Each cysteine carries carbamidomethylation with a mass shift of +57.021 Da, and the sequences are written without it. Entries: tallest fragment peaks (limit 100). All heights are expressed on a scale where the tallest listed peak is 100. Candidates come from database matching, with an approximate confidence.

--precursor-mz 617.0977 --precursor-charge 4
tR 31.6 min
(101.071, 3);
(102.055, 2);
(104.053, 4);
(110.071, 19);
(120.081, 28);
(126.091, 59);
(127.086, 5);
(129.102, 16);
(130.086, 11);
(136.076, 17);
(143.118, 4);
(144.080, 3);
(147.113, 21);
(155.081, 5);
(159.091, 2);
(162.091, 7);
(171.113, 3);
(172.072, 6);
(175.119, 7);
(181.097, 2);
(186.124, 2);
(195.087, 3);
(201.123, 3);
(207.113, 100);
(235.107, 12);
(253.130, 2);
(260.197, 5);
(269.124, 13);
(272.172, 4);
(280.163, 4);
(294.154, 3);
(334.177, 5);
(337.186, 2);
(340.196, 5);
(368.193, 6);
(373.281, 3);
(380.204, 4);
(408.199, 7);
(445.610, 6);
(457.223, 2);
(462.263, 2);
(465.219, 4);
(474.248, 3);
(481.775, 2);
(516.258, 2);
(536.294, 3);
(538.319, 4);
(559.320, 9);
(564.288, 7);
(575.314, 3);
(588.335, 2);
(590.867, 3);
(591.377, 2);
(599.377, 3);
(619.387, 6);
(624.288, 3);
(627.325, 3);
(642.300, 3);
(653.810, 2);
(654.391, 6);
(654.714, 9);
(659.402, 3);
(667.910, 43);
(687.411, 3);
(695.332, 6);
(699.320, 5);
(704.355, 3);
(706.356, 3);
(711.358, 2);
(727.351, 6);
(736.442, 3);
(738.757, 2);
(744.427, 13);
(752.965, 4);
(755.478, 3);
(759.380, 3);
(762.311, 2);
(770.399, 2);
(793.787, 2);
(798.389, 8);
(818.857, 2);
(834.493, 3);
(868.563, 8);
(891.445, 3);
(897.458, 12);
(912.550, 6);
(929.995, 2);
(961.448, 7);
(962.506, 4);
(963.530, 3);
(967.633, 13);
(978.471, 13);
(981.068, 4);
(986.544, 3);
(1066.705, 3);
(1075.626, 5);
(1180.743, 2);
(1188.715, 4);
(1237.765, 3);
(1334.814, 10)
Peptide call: SFGNVHGVYK(+42.01)PGNVVLRPELLK 99%
Molecular formula: C114H181N31O30; Calculated mass: 2464.3591 Da; Backbone bonds with an ion: 18 of 21; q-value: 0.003; Protein: Fructose-bisphosphate aldolase (fba, Q9X8R6); Protein positions: 207-228; Protein's organism: Streptomyces coelicolor; Termini: one end was not made by the enzyme; Residues the ladder does not order: S1-F2, G3-N4, P18-E19
Annotated peaks: 102.055 = E immonium; 110.071 = H immonium; 120.081 = F immonium; 126.091 = K(ac)-17 immonium; 127.086 = int(PG-28); 129.102 = y(1)-18; 130.086 = y(1)-17; 136.076 = Y immonium; 143.118 = K(ac) immonium; 147.113 = y(1); 155.081 = int(PG); 172.072 = int(GN); 195.087 = int(HG); 207.113 = a(2); 235.107 = b(2); 260.197 = y(2); 269.124 = int(PGN); 294.154 = int(VHG); 334.177 = int(YK(+42.01)); 368.193 = int(PGNV); 373.281 = y(3); 408.199 = int(GNVH); 445.610 = y(12)^3+; 457.223 = int(HGVY); 590.867 = y(10)^2+; 599.377 = y(5); 619.387 = y(11)^2+; 624.288 = b(6)-18; 642.300 = b(6); 659.402 = y(12)-17^2+; 667.910 = y(12)^2+; 687.411 = y(18)^3+; 699.320 = b(7); 744.427 = y(20)^3+; 752.965 = y(13)^2+; 755.478 = y(6); 770.399 = a(8); 798.389 = b(8); 834.493 = y(14)^2+; 868.563 = y(7); 912.550 = y(16)^2+; 961.448 = b(9); 967.633 = y(8); 981.068 = y(17)^2+; 1066.705 = y(9); 1180.743 = y(10); 1237.765 = y(11); 1334.814 = y(12)

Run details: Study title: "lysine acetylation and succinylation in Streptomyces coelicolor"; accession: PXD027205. Organism(s): Streptomyces coelicolor. Experimental condition: strain: M145; material: mycelium cells; medium: TSB with 50 mM glucose; time: log phase, 2 days. The protein sample was treated with trypsin for digestion. Fragmentation was carried out by HCD, with Q Exactive HF-X as the instrument.